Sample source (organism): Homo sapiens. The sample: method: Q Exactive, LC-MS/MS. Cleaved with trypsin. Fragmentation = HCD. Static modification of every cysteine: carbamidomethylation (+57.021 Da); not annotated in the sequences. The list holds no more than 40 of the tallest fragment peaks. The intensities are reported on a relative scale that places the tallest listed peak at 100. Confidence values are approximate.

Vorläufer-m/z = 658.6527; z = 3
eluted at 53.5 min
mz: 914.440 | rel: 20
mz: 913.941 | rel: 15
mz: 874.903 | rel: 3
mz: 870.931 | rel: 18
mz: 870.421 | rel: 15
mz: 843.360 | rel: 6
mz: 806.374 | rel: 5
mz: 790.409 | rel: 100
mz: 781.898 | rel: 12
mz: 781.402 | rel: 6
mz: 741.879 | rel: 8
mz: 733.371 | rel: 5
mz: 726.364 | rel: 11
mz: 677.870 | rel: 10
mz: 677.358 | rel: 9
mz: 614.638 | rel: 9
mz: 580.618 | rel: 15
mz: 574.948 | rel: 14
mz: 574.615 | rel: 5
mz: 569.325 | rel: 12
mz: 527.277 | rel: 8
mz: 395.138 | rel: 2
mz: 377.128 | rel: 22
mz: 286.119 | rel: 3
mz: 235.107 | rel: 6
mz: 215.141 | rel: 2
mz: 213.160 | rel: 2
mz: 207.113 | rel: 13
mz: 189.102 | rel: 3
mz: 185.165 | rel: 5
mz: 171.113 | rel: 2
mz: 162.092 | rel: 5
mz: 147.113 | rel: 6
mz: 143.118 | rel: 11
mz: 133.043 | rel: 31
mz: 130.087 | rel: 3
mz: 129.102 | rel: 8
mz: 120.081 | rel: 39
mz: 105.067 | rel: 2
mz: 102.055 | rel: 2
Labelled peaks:
147.113: y1
569.325: y9^2
677.358: y11^2
741.879: y12^2
790.409: y13^2
527.277: y13^3
870.421: y14^2
580.618: y14^3
913.941: y15^2
235.107: b2
395.138: b3
129.102: y1-H2O
130.087: y1-NH3
733.371: y12-NH3^2
781.402: y13-H2O^2
781.898: y13-NH3^2
377.128: b3-H2O
207.113: a2
102.055: Imm-E
120.081: Imm-F
133.043: Imm-C(cam)
914.440: y15^2 M+1
Suggested sequence: FSCPETDSHRFGRHLK
ID confidence: high, 90%
Modifications: only the fixed ones
Precursor mass error: +1.9 ppm
Backbone bonds with an ion: 7 of 15
Protein: Carnitine O-palmitoyltransferase 1, liver isoform (CPT1A, P50416)
Protein positions: 740-755
Neutral mass: 1972.936 Da
Residues the ladder does not order: T6-D7, S8-L15